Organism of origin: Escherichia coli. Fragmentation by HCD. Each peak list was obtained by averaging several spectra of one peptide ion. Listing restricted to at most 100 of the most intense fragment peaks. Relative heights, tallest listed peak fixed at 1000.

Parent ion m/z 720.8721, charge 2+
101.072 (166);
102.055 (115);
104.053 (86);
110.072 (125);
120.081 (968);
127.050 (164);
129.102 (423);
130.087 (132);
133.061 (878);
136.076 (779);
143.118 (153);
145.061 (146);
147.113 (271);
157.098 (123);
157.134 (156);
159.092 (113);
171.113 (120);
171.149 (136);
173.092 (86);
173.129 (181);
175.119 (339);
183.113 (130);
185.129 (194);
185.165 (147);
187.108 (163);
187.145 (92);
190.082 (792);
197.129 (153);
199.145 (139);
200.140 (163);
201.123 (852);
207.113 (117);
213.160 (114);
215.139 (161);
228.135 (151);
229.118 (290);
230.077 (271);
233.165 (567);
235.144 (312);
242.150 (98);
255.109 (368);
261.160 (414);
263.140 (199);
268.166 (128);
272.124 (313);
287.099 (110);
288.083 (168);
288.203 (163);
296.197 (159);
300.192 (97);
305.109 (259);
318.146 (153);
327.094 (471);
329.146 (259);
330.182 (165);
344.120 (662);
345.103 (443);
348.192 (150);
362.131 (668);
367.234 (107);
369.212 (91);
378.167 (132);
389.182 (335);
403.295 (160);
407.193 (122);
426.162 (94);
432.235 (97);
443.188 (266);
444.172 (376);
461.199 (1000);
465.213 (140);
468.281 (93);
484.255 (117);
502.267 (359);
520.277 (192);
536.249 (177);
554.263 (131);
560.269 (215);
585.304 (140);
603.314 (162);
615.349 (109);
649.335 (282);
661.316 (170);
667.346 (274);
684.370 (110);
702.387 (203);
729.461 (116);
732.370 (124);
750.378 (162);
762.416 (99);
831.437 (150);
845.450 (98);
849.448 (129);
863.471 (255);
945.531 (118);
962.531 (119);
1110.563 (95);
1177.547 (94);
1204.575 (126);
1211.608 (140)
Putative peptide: IFSFTALTVVGDGN
Match confidence: high, 99%
Molecular formula: C66H101N15O21
Calculated monoisotopic mass: 1439.7296 Da
Protein: Small ribosomal subunit protein uS5 (rpsE, P0A7W1)
Protein's organism: Escherichia coli
Stretches of unproven order: I1-F2, F4-A6
Identified fragments: 120.081 = imm F; 129.102 = int VG-CO; 133.061 = y1; 157.098 = int VG; 157.134 = int AL-CO; 171.149 = int VV-CO; 173.092 = int TA; 173.129 = int TV-CO; 183.113 = int TV-H2O; 185.129 = int AL; 187.145 = int LT-CO; 190.082 = y2; 197.129 = int LT-H2O; 199.145 = int VV; 201.123 = int TV; 215.139 = int LT; 230.077 = int GDG; 233.165 = a2; 261.160 = b2; 272.124 = int VGD; 287.099 = y3-H2O; 288.083 = y3-NH3; 300.192 = int TVV; 305.109 = y3; 329.146 = int VGDG; 330.182 = b3-H2O; 344.120 = y4-H2O; 345.103 = y4-NH3; 348.192 = b3; 362.131 = y4; 407.193 = int SFTA; 443.188 = y5-H2O; 444.172 = y5-NH3; 461.199 = y5; 560.269 = y6; 649.335 = b6-H2O; 661.316 = y7; 667.346 = b6; 762.416 = b7-H2O; 863.471 = b8-H2O; 962.531 = b9-H2O